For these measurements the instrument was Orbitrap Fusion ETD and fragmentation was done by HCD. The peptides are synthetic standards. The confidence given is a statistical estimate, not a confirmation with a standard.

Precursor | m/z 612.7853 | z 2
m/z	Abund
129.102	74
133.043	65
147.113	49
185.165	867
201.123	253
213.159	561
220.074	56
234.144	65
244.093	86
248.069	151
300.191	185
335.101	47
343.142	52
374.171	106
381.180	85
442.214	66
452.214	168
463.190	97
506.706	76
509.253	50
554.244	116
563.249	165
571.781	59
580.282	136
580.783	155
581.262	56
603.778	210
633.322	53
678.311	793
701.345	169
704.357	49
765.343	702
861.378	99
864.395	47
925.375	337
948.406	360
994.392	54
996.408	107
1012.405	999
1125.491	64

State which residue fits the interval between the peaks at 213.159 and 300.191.
The separation is 87.032, consistent with serine (S) at residue mass 87.032.

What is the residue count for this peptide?
11 residues in total.

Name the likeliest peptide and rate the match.
#1 VLSC(cam)SPEAM(ox)SK: 99%

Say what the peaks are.
y1-H2O 129.102, imm(C(cam)) 133.043, y1 147.113, a2 185.165, internal LS 201.123, b2 213.159, internal SC(cam)-CO 220.074, y2 234.144, internal SC(cam) 248.069, b3 300.191, internal SC(cam)S 335.101, y7-H2O++ 374.171, y3 381.180, b4-H2O 442.214, y4 452.214, y8++ 463.190, y9++ 506.706, y10-H2O++ 554.244, y10++ 563.249, prec-CH4SO++ 580.783, y5 581.262, prec-H2O++ 603.778, y6 678.311, y7-CH4SO 701.345, y7 765.343, y8-CH4SO 861.378, y8 925.375, y9-CH4SO 948.406, y9-H2O 994.392, y9 1012.405, y10 1125.491

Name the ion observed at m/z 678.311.
The peak at m/z 678.311 is the ion y6, which here means the last 6 residues (PEAMSK), charge 1+.

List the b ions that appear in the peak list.
b2 and b3.

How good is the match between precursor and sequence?
The theoretical m/z is 612.7836, which gives an error of +2.8 ppm.

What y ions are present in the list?
y1, y2, y3, y4, y5, y6, y7, y8, y9 and y10.